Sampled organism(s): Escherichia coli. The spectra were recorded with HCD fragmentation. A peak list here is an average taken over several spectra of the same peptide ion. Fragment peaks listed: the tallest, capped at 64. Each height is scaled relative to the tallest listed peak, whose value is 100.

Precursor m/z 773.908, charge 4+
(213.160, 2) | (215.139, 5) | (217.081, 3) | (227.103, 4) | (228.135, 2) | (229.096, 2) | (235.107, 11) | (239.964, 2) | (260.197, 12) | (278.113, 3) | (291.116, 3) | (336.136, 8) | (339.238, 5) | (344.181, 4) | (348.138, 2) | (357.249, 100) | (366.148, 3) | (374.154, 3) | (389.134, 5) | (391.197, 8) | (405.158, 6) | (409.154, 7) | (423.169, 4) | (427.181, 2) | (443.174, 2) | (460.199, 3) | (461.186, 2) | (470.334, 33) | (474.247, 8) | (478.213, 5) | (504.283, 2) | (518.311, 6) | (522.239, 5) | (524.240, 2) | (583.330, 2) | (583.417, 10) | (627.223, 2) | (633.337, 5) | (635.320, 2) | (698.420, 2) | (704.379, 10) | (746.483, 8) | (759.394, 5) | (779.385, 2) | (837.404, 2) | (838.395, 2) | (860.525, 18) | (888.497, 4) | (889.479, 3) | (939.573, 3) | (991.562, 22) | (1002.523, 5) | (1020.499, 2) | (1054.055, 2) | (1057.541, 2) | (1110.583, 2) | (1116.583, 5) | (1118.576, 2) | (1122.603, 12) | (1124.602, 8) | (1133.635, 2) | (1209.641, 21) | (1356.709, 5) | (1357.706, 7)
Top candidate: ESIDPIEAVRPAWLTPTVN(+0.98)NIAADLMVR
Confidence in the match: likely, 70%
Runners-up: ESIDPIEAVRPAWLTPTVNN(+0.98)IAADLMVR [unlikely, 20%]
The peaks do not settle the modification site.
Organism: Escherichia coli
Assignments (best match): 518.31 is y4, 633.34 is y5, 704.38 is y6, 888.50 is y8, 217.08 is b2, 1110.58 is b10, 344.18 is y6-17^2+, 427.18 is b4-18, 837.40 is b8-18, 838.40 is b8-18 M+1